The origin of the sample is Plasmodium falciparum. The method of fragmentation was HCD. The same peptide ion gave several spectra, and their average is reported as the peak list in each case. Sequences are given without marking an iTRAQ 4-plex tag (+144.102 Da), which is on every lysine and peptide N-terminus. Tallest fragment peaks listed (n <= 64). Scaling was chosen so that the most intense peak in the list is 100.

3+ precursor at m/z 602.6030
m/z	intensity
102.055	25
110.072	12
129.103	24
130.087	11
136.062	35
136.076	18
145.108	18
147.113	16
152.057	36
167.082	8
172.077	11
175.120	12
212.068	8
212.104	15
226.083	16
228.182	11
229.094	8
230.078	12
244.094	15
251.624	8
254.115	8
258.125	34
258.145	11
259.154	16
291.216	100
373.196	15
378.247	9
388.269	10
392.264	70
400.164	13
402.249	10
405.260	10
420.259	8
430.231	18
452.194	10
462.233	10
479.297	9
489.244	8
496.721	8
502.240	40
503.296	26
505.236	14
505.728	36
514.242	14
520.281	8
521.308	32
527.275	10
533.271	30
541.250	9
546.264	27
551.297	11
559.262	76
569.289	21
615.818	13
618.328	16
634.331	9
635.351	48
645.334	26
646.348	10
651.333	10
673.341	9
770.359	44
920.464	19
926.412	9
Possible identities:
1) NNEGPNSS[Phospho]FNETK	favoured, 65%
2) NNEGPNS[Phospho]SFNETK	outside chance, 35%
The fragments leave the site open.
Marked peaks under the best match: imm(E) 102.055, whole tag 145.108, b1 259.154, y1 291.216, b2 373.196, y2 392.264, b3 502.240, y3-H2O 503.296, y3 521.308, b4-H2O 541.250, b4 559.262, y4-NH3 618.328, y4 635.351, b6 770.359, b8-H3PO4 926.412